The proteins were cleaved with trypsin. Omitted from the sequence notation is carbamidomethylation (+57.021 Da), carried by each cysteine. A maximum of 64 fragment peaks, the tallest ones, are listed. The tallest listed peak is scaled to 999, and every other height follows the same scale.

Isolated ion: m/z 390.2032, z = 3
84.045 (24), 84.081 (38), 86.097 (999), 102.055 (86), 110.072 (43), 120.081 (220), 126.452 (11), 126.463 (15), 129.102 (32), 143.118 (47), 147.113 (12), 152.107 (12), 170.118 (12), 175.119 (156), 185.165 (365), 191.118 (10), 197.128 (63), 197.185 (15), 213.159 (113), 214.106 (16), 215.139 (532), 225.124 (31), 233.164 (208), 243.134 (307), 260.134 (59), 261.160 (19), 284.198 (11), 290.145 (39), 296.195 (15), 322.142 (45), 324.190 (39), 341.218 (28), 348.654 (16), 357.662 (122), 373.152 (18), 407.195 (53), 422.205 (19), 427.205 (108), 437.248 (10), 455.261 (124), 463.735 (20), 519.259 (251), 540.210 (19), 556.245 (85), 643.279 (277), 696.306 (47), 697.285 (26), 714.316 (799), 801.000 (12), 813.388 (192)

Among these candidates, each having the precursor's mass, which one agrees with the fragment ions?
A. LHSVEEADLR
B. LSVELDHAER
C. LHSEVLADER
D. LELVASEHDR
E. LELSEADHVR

Candidate D: LELVASEHDR. Matched b and y ions by option: 2 for A, 1 for B, 1 for C, 13 for D and 5 for E.

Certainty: 99%
Explained peaks: imm E-H2O = 84.045 | imm L/I = 86.097 | imm E = 102.055 | imm H = 110.072 | y1 = 175.119 | int LV-CO = 185.165 | int LV = 213.159 | y3²⁺ = 214.106 | a2 = 215.139 | b2-H2O = 225.124 | b2 = 243.134 | int LVA = 284.198 | y2 = 290.145 | y5²⁺ = 322.142 | y6-H2O²⁺ = 348.654 | y6²⁺ = 357.662 | y7²⁺ = 407.195 | y3 = 427.205 | y8²⁺ = 463.735 | y9-H2O²⁺ = 519.259 | y4 = 556.245 | y5 = 643.279 | y6-H2O = 696.306 | y6-NH3 = 697.285 | y6 = 714.316 | y7 = 813.388